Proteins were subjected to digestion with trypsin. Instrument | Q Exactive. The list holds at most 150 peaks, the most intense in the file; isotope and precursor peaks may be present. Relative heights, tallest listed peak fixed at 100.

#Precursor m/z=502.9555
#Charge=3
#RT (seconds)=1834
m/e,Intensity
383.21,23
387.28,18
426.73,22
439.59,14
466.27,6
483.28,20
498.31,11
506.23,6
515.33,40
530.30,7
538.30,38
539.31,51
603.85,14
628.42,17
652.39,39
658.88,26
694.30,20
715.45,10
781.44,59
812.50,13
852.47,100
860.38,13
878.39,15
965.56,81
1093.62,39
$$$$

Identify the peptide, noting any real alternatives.
TAQLQLAEIK[Formyl]HAR
P(correct): 90%
Could also be: none

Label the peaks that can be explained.
383.21 -> y3, 426.73 -> y7^2+, 483.28 -> y8^2+, 538.30 -> y9-18^2+, 539.31 -> y4, 603.85 -> y10^2+, 652.39 -> y5, 658.88 -> y11-18^2+, 781.44 -> y6, 852.47 -> y7, 965.56 -> y8, 1093.62 -> y9

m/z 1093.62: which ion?
m/z 1093.62, ion y9, the last 9 residues (QLAEIKHAR), charge 1+.